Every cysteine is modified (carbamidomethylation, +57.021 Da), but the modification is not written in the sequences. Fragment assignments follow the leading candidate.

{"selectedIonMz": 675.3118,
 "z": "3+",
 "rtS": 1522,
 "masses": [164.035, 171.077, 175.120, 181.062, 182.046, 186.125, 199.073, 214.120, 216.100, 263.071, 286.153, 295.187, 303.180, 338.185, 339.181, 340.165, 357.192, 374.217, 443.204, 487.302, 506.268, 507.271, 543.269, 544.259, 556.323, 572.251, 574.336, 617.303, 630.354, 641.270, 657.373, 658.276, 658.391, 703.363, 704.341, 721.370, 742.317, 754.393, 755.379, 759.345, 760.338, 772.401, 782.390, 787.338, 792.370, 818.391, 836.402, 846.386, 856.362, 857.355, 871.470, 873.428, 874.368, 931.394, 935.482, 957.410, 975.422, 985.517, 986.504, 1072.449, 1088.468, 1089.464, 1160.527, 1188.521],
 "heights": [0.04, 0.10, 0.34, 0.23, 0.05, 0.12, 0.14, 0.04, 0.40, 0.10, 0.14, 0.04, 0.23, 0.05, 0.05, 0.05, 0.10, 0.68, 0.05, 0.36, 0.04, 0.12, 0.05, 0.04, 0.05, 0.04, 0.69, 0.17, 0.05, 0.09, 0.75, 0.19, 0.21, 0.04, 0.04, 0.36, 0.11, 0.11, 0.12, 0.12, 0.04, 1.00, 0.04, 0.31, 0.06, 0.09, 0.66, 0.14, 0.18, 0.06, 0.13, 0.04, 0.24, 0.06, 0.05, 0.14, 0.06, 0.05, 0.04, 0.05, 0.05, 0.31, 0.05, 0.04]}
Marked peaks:
  175.120 y1
  303.180 y2
  374.217 y3
  487.302 y4
  574.336 y5
  721.370 y6
  836.402 y7
  216.100 b2
  543.269 b5
  787.338 b7
  874.368 b8
  975.422 b9
  1089.464 b10
  286.153 y2-NH3
  357.192 y3-NH3
  556.323 y5-H2O
  657.373 y6-CH4SO
  703.363 y6-H2O
  704.341 y6-NH3
  772.401 y7-CH4SO
  818.391 y7-H2O
  871.470 y8-CH4SO
  985.517 y9-CH4SO
  199.073 b2-NH3
  641.270 b6-NH3
  856.362 b8-H2O
  957.410 b9-H2O
  759.345 a7
  186.125 int NV-CO
  214.120 int NV
  263.071 int DM(+15.99)
  443.204 int GNRD
Proposed peptide: SQGNRDESTNVDM(+15.99)SLAQR
Estimated confidence: very strong, 99%
Modifications: oxidation on M13; Calculated mass: 2022.9025 Da; Backbone bonds with an ion: 13 of 17; Source protein: Annexin A11 (ANXA11, P50995); Residues: 342-359; Organism: Homo sapiens; Stretches of unproven order: S1-Q2, G3-R5, D6-E7

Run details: Sampled organism(s): Homo sapiens. Tandem mass spectra were obtained by HCD.